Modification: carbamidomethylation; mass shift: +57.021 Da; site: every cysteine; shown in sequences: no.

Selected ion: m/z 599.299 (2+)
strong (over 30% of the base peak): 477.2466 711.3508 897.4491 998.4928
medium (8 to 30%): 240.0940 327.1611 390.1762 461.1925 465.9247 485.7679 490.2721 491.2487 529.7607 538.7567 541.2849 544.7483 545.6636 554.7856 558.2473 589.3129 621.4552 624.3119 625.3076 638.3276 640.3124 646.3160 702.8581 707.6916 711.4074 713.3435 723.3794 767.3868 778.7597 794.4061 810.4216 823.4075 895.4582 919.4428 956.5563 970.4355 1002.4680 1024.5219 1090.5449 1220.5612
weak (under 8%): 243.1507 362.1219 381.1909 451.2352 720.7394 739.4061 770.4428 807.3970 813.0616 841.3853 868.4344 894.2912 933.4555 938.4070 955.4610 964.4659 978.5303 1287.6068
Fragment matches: y4+ 477.25 | y5+ +Y 640.31 | y6+ +A 711.35 | y7+ +V 810.42 | y8+ +S 897.45 | y9+ +T 998.49 | b9+ 938.41 | y9-NH3++ 491.25 | y10-H2O++ 554.79
ID: AQTSVAYGCIK (0.99)
Elemental formula: C51H84N14O17S
Calculated mass: 1196.5860 Da
Protein: Arginine--tRNA ligase, cytoplasmic (Rars1, Q9D0I9)
Protein positions: 494-504
Species: Mus musculus
Termini: one end was not made by the enzyme
Residues whose order the peaks leave open: A1-Q2, G8-C9, I10-K11

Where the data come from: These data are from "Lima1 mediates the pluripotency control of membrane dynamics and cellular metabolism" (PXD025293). Taxon: Mus musculus. Experimental condition: treatment: proximity-dependent biotinylation of Lima1 interactors; extract: anti-biotin antibody enrichment of biotinylated peptides. enzyme=trypsin. Measured on timsTOF Pro. The software merged each recognised isotope cluster into one peak at charge 1.